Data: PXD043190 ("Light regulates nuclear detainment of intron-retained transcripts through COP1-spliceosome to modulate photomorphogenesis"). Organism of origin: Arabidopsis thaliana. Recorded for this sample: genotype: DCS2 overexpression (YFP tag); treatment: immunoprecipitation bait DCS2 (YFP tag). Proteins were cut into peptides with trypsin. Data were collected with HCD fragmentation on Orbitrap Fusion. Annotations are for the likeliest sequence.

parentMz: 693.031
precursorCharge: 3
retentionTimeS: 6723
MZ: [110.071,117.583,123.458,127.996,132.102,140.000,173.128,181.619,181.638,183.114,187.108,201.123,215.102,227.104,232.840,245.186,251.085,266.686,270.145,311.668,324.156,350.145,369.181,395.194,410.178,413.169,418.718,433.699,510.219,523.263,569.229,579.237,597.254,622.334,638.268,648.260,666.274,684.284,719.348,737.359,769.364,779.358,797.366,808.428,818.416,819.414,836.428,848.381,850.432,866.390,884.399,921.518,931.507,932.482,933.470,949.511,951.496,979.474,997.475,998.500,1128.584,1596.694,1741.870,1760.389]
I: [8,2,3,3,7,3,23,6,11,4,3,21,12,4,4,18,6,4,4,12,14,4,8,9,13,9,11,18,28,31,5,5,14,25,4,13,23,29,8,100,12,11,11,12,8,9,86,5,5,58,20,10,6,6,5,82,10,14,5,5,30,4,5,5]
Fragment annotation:
110.071: Imm-H
132.102: y1
173.128: int SI-CO
183.114: int SI-H2O
187.108: int VD-CO
201.123: int SI
215.102: int VD
227.104: int PE
245.186: y2
311.668: b6++
324.156: int PPE
369.181: b7++
395.194: int PPEA
410.178: b4
413.169: int PEAD
418.718: b8++
510.219: int PPEAD
523.263: b5
597.254: int PPEADS
622.334: b6
719.348: b7-H2O
737.359: b7
808.428: a8
818.416: b8-H2O
836.428: b8
921.518: a9
931.507: b9-H2O
932.482: b9-NH3
949.511: b9
1128.584: y11
Assignment: HSNALVDVLPPEADSSISLL
Confidence: 0.90
PTMs: none; Monoisotopic mass: 2076.0739 Da; Bond coverage: 8 of 19; Precursor neutral mass: 2076.071 Da; Order taken from the database: H1-A4, P10-S18